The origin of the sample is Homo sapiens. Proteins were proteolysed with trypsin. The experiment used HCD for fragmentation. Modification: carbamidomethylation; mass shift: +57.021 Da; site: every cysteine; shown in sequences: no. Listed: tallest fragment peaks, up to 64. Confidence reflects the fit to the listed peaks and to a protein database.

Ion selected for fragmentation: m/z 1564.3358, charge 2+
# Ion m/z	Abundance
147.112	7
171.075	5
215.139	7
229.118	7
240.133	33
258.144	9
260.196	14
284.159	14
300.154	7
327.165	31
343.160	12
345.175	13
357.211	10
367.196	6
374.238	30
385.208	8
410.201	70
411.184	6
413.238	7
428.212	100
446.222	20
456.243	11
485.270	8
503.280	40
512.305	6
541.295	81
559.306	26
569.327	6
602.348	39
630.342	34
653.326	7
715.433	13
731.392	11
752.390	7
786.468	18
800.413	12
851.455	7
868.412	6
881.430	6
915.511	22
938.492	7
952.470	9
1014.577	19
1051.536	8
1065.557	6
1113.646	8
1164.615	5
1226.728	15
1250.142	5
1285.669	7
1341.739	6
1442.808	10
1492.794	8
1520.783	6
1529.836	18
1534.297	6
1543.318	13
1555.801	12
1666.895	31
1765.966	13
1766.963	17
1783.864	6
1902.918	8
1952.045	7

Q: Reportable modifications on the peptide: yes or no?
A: Yes, report carbamylation on the N-terminus.

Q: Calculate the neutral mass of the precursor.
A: With 1.00728 as the proton mass, (m/z − 1.00728) × 2 = 3126.657 Da.

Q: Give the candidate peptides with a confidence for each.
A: [Carbamyl]-TLSTIATSTDAASVVHSTDLVVEAIVENLK
Estimated confidence: 0.90

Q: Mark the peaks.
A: [(147.11, "y(1)"), (215.14, "int(TI)"), (229.12, "int(DL)"), (240.13, "b(2)-H2O"), (258.14, "b(2)"), (260.20, "y(2)"), (300.15, "int(VEA)"), (327.17, "b(3)-H2O"), (343.16, "int(VEN)"), (345.18, "b(3)"), (357.21, "y(3)-NH3"), (374.24, "y(3)"), (413.24, "int(VEAI)"), (428.21, "b(4)-H2O"), (446.22, "b(4)"), (456.24, "int(IVEN)"), (485.27, "y(4)-H2O"), (503.28, "y(4)"), (541.30, "b(5)-H2O"), (559.31, "b(5)"), (602.35, "y(5)"), (630.34, "b(6)"), (715.43, "y(6)"), (731.39, "b(7)"), (786.47, "y(7)"), (800.41, "b(8)-H2O"), (915.51, "y(8)"), (1014.58, "y(9)"), (1113.65, "y(10)"), (1226.73, "y(11)"), (1442.81, "y(13)"), (1529.84, "y(14)"), (1555.80, "prec-NH3 2+"), (1666.90, "y(15)"), (1765.97, "y(16)"), (1766.96, "y(16) isotope"), (1952.05, "y(18)")]

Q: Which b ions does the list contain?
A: b2, b3, b4, b5, b6 and b7.

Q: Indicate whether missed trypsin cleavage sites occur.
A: Zero.